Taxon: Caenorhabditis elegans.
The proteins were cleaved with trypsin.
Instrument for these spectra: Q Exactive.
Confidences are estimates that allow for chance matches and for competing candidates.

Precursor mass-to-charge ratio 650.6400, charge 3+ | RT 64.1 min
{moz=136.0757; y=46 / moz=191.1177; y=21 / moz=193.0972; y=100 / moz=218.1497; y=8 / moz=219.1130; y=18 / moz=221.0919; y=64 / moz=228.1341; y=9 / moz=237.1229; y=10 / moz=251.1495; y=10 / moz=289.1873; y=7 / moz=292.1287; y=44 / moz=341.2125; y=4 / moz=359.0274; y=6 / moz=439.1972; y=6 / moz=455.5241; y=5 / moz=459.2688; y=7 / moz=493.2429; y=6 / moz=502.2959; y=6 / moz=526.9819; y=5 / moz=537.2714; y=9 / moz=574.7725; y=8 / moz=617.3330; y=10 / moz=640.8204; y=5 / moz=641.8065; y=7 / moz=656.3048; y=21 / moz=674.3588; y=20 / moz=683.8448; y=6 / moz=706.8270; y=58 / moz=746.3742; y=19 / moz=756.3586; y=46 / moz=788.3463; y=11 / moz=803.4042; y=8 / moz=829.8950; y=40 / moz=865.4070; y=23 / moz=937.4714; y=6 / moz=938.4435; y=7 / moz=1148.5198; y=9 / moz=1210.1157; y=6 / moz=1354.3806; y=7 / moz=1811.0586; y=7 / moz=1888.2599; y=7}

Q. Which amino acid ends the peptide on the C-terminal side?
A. K, lysine.

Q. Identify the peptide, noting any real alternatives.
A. GYAFVTYC[Carbamidomethyl]NKEDAAAAAK - 99%

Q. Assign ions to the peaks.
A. immonium Y = 136.08 | internal-AF-CO = 191.12 | a2+ = 193.10 | y2+ = 218.15 | internal-AF = 219.11 | b2+ = 221.09 | y3+ = 289.19 | b3+ = 292.13 | b4+ = 439.20 | y6+ = 502.30 | y11++ = 574.77 | y7+ = 617.33 | y12++ = 656.30 | y13++ = 706.83 | y8+ = 746.37 | y14++ = 756.36 | y15++ = 829.90 | y16++ = 865.41 | y17-NH3++ = 938.44

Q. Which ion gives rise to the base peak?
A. m/z 193.0972: a2+, the first 2 residues (GY), charge 1+, minus CO.

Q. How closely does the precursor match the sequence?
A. Compared with the calculated m/z (650.6402), the error amounts to -0.4 ppm.

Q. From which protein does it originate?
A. RRM domain-containing protein (hrpr-1, Q9NLD1), residues 242 to 259.

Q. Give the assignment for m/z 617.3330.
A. mz=617.3330; ion=y7+; description=the last 7 residues (DAAAAAK), charge 1+